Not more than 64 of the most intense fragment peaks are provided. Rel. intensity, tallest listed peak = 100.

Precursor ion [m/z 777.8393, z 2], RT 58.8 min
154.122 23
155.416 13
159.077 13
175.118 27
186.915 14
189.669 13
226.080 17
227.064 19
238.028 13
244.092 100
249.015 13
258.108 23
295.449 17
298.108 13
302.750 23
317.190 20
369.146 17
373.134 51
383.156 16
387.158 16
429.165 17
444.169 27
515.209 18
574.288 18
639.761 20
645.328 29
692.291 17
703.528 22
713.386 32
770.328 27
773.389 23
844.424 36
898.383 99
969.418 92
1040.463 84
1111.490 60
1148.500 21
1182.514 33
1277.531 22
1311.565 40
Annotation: {"y4": 429.165, "y8": 770.328, "y10": 898.383, "y11": 969.418, "y12": 1040.463, "y13": 1111.490, "y14": 1182.514, "y15": 1311.565, "b2": 244.092, "b3": 373.134, "b4": 444.169, "b5": 515.209, "b14": 1277.531, "b2-18": 226.080, "b2-17": 227.064, "int AS": 159.077, "int QE": 258.108}
Leading candidate: DQEAAAAGAAAAQEAST + a sodium ion in place of a proton (+21.982 Da) (site open) (90%)
Source protein: Mitochondrial carrier protein (CHLRE_16g650200v5, A0A2K3CST6) | Residues: 347-363

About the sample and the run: The material is from Chlamydomonas reinhardtii. Sample details: material: cells; extract: N-terminal peptides enriched by strong cation exchange; mix: wild type (light label) and metacaspase mutant (heavy label). Cleavage enzyme: trypsin. The measurements used Q Exactive HF as the mass spectrometer and HCD for fragmentation.